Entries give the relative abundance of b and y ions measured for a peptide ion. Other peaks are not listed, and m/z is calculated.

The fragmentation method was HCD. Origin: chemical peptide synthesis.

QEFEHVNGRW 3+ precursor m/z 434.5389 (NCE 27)
```
x 205.097 relInt 0.18 ann y1
x 258.108 relInt 0.04 ann b2
x 316.169 relInt 0.04 ann y5²⁺
x 336.143 relInt 0.01 ann b5²⁺
x 384.699 relInt 0.68 ann y6²⁺
x 418.220 relInt 0.21 ann y3
x 449.220 relInt 0.41 ann y7²⁺
x 522.754 relInt 1.00 ann y8²⁺
x 532.263 relInt 0.92 ann y4
x 587.275 relInt 0.18 ann y9²⁺
x 631.331 relInt 0.59 ann y5
x 671.278 relInt 0.02 ann b5
x 768.390 relInt 0.15 ann y6
x 897.433 relInt 0.03 ann y7
```

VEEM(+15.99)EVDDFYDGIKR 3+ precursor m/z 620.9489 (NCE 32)
```
x 175.119 relInt 0.48 ann y1
x 229.118 relInt 0.76 ann b2
x 237.163 relInt 0.15 ann y4²⁺
x 294.677 relInt 0.08 ann y5²⁺
x 303.214 relInt 0.23 ann y2
x 358.161 relInt 0.19 ann b3
x 376.208 relInt 0.21 ann y6²⁺
x 416.298 relInt 0.07 ann y3
x 449.743 relInt 0.29 ann y7²⁺
x 473.319 relInt 1.00 ann y4
x 505.196 relInt 0.09 ann b4
x 507.256 relInt 0.19 ann y8²⁺
x 564.770 relInt 0.63 ann y9²⁺
x 588.346 relInt 1.00 ann y5
x 614.304 relInt 0.39 ann y10²⁺
x 634.239 relInt 0.10 ann b5
x 678.825 relInt 0.36 ann y11²⁺
x 751.410 relInt 0.90 ann y6
x 752.343 relInt 0.25 ann y12²⁺
x 816.864 relInt 0.17 ann y13²⁺
x 881.385 relInt 0.08 ann y14²⁺
x 898.478 relInt 0.50 ann y7
x 963.361 relInt 0.05 ann b8
x 1013.505 relInt 0.42 ann y8
x 1128.532 relInt 0.90 ann y9
x 1227.600 relInt 0.31 ann y10
x 1356.643 relInt 0.17 ann y11
```

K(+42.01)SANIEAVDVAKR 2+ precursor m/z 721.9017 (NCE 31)
```
x 175.119 relInt 0.13 ann y1
x 258.145 relInt 0.29 ann b2
x 303.214 relInt 0.02 ann y2
x 329.182 relInt 0.20 ann b3
x 374.251 relInt 0.12 ann y3
x 443.225 relInt 0.22 ann b4
x 473.319 relInt 0.22 ann y4
x 500.793 relInt 0.03 ann y9²⁺
x 556.309 relInt 0.20 ann b5
x 588.346 relInt 0.21 ann y5
x 593.333 relInt 0.10 ann y11²⁺
x 636.849 relInt 0.11 ann y12²⁺
x 685.352 relInt 0.02 ann b6
x 687.415 relInt 0.20 ann y6
x 758.452 relInt 0.44 ann y7
x 887.495 relInt 1.00 ann y8
x 1000.579 relInt 0.34 ann y9
x 1114.621 relInt 0.36 ann y10
x 1185.659 relInt 0.44 ann y11
x 1272.691 relInt 0.29 ann y12
```

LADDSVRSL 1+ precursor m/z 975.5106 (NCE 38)
```
x 185.128 relInt 0.15 ann b2
x 300.155 relInt 0.17 ann b3
x 375.235 relInt 0.13 ann y3
x 415.182 relInt 0.18 ann b4
x 474.303 relInt 0.10 ann y4
x 502.214 relInt 0.27 ann b5
x 561.336 relInt 1.00 ann y5
x 676.362 relInt 0.57 ann y6
x 757.384 relInt 0.20 ann b7
x 862.427 relInt 0.96 ann y8
```

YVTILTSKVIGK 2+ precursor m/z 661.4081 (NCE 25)
```
x 147.113 relInt 0.05 ann y1
x 204.134 relInt 0.26 ann y2
x 263.139 relInt 0.41 ann b2
x 317.218 relInt 0.11 ann y3
x 364.187 relInt 0.30 ann b3
x 416.287 relInt 0.06 ann y4
x 423.276 relInt 0.05 ann y8²⁺
x 477.271 relInt 0.14 ann b4
x 479.818 relInt 0.07 ann y9²⁺
x 530.342 relInt 1.00 ann y10²⁺
x 544.382 relInt 0.05 ann y5
x 579.876 relInt 0.15 ann y11²⁺
x 590.355 relInt 0.06 ann b5
x 631.414 relInt 0.18 ann y6
x 691.403 relInt 0.03 ann b6
x 732.461 relInt 0.52 ann y7
x 845.545 relInt 0.62 ann y8
x 906.529 relInt 0.02 ann b8
x 958.630 relInt 0.19 ann y9
x 1005.598 relInt 0.09 ann b9
x 1059.677 relInt 0.61 ann y10
x 1118.682 relInt 0.14 ann b10
x 1158.746 relInt 0.01 ann y11
x 1175.703 relInt 0.02 ann b11
```

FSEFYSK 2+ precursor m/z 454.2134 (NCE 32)
```
x 147.113 relInt 0.29 ann y1
x 234.145 relInt 0.91 ann y2
x 235.108 relInt 0.25 ann b2
x 364.150 relInt 0.50 ann b3
x 397.208 relInt 0.67 ann y3
x 544.277 relInt 0.47 ann y4
x 673.319 relInt 0.40 ann y5
x 760.351 relInt 1.00 ann y6
```

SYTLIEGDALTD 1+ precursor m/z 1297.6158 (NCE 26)
```
x 348.177 relInt 0.06 ann y3
x 352.150 relInt 0.43 ann b3
x 465.234 relInt 0.73 ann b4
x 578.318 relInt 0.46 ann b5
x 591.262 relInt 0.06 ann y6
x 707.361 relInt 0.29 ann b6
x 720.305 relInt 0.28 ann y7
x 764.383 relInt 0.13 ann b7
x 833.389 relInt 0.21 ann y8
x 879.409 relInt 0.40 ann b8
x 950.447 relInt 1.00 ann b9
x 1063.531 relInt 0.27 ann b10
x 1164.578 relInt 0.19 ann b11
```

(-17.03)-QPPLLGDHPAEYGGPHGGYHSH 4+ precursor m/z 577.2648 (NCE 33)
```
x 156.077 relInt 0.87 ann y1
x 209.092 relInt 1.00 ann b2
x 243.109 relInt 0.35 ann y2
x 306.145 relInt 0.45 ann b3
x 380.168 relInt 0.06 ann y3
x 419.229 relInt 0.23 ann b4
x 489.213 relInt 0.14 ann y14³⁺
x 503.218 relInt 0.05 ann y10²⁺
x 534.899 relInt 0.13 ann y15³⁺
x 584.750 relInt 0.11 ann y11²⁺
x 592.249 relInt 0.41 ann y17³⁺
x 600.253 relInt 0.05 ann y5
x 629.943 relInt 0.54 ann y18³⁺
x 649.271 relInt 0.12 ann y12²⁺
x 657.274 relInt 0.25 ann y6
x 667.638 relInt 0.20 ann y19³⁺
x 684.789 relInt 0.15 ann y13²⁺
x 699.989 relInt 0.34 ann y20³⁺
x 733.316 relInt 0.93 ann y14²⁺
x 887.869 relInt 0.13 ann y17²⁺
x 891.386 relInt 0.06 ann y8
x 948.407 relInt 0.06 ann y9
x 1005.429 relInt 0.08 ann y10
x 1368.572 relInt 0.04 ann y13
x 1465.624 relInt 0.05 ann y14
```

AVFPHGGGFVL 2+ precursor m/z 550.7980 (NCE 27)
```
x 132.102 relInt 0.43 ann y1
x 171.113 relInt 0.16 ann b2
x 231.170 relInt 0.14 ann y2
x 318.181 relInt 0.03 ann b3
x 435.716 relInt 0.11 ann b9²⁺
x 465.745 relInt 0.05 ann y9²⁺
x 485.251 relInt 0.03 ann b10²⁺
x 549.303 relInt 0.01 ann y6
x 552.293 relInt 0.03 ann b5
x 609.314 relInt 0.02 ann b6
x 666.336 relInt 0.01 ann b7
x 686.362 relInt 0.09 ann y7
x 723.357 relInt 0.07 ann b8
x 783.415 relInt 0.20 ann y8
x 870.426 relInt 1.00 ann b9
x 930.483 relInt 0.30 ann y9
x 969.494 relInt 0.63 ann b10
```

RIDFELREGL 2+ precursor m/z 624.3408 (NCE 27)
```
x 132.102 relInt 0.15 ann y1
x 189.123 relInt 0.12 ann y2
x 270.192 relInt 0.04 ann b2
x 385.219 relInt 1.00 ann b3
x 465.761 relInt 0.21 ann b7²⁺
x 474.267 relInt 0.06 ann y4
x 530.283 relInt 0.37 ann b8²⁺
x 532.288 relInt 0.06 ann b4
x 558.793 relInt 0.15 ann b9²⁺
x 587.351 relInt 0.72 ann y5
x 661.330 relInt 0.73 ann b5
x 716.394 relInt 0.04 ann y6
x 774.414 relInt 0.13 ann b6
x 863.462 relInt 0.89 ann y7
x 978.489 relInt 0.14 ann y8
x 1091.573 relInt 0.16 ann y9
```

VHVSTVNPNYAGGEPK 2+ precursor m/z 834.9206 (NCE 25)
```
x 237.135 relInt 1.00 ann b2
x 244.166 relInt 0.23 ann y2
x 336.203 relInt 0.58 ann b3
x 423.235 relInt 0.16 ann b4
x 524.283 relInt 0.06 ann b5
x 623.351 relInt 0.21 ann b6
x 737.394 relInt 0.30 ann b7
x 785.386 relInt 0.40 ann y15²⁺
x 932.447 relInt 0.43 ann y9
x 1046.490 relInt 0.44 ann y10
x 1145.559 relInt 0.23 ann y11
x 1246.606 relInt 0.20 ann y12
x 1333.638 relInt 0.73 ann y13
x 1425.676 relInt 0.21 ann b14
x 1432.707 relInt 0.76 ann y14
```

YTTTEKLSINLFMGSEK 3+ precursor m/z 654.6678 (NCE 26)
```
x 147.113 relInt 0.03 ann y1
x 265.118 relInt 0.25 ann b2
x 420.209 relInt 0.14 ann y4
x 463.226 relInt 0.02 ann y8²⁺
x 551.249 relInt 0.22 ann y5
x 576.301 relInt 0.08 ann b10²⁺
x 632.843 relInt 0.02 ann b11²⁺
x 683.874 relInt 0.08 ann y12²⁺
x 698.318 relInt 0.44 ann y6
x 748.395 relInt 0.11 ann y13²⁺
x 798.919 relInt 0.20 ann y14²⁺
x 811.402 relInt 0.17 ann y7
x 849.443 relInt 1.00 ann y15²⁺
x 899.966 relInt 0.27 ann y16²⁺
x 924.467 relInt 0.08 ann b8
x 925.445 relInt 0.25 ann y8
x 1037.551 relInt 0.02 ann b9
x 1038.529 relInt 0.05 ann y9
x 1125.561 relInt 0.08 ann y10
x 1151.594 relInt 0.08 ann b10
x 1238.645 relInt 0.05 ann y11
```